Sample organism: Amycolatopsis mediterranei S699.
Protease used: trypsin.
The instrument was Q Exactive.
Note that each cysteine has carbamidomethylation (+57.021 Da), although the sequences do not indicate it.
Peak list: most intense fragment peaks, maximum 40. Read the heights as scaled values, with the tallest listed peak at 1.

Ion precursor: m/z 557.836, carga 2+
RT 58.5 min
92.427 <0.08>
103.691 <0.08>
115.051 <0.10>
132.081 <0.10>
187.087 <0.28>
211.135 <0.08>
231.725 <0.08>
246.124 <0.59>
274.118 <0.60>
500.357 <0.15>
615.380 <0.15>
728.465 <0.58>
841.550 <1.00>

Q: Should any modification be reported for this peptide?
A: No, none to report.

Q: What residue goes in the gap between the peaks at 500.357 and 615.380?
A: With a residue mass of 115.027, aspartate (D) matches the gap of 115.023.

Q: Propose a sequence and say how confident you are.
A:
* SWLLDLLVR (0.99)

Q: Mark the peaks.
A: a2 at 246.12 | b2 at 274.12 | y4 at 500.36 | y5 at 615.38 | y6 at 728.47 | y7 at 841.55

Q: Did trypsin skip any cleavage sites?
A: Count: 0.

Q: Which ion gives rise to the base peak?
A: The ion observed at m/z 841.550 is y7. It represents the last 7 residues (LLDLLVR), charge 1+.

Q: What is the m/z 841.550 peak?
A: m/z 841.550, ion y7, the last 7 residues (LLDLLVR), charge 1+.